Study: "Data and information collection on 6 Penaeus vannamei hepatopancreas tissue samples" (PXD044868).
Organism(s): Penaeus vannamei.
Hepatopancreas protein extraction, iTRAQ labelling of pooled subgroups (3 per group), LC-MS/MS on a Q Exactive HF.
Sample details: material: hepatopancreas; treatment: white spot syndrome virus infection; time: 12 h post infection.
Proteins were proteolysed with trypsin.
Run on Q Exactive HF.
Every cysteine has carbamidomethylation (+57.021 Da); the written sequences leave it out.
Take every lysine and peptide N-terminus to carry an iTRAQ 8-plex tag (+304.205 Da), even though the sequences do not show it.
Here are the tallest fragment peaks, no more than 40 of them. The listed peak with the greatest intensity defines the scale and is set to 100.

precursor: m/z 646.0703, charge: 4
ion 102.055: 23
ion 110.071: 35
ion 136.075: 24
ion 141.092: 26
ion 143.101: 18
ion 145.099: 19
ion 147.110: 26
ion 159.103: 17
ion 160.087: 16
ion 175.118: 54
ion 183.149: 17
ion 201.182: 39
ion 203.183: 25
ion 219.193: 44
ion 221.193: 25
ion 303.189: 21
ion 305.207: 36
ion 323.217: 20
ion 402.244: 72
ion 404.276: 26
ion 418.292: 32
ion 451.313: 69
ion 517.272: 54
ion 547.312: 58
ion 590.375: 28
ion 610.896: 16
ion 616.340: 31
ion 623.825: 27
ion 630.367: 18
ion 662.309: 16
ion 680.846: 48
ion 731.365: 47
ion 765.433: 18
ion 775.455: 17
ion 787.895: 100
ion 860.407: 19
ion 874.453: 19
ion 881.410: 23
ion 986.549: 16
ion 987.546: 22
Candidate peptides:
  GGQFPSRPDNVDFEDVDGVAR	0.99
Modifications: only the fixed ones | Monoisotopic mass: 2580.2511 Da | Error: +0.4 ppm | Intensity explained: 42% | Termini: one end was not made by the enzyme | Order taken from the database: G1-Q3, F4-D9, V11-D12, G18-A20
Identified fragments: y1 175.12; y4 402.24; y5 517.27; y6 616.34; y7 731.37; y8 860.41; b3 547.31; b9 2+ 623.83; b10 2+ 680.85; b12 2+ 787.90; imm(E) 102.06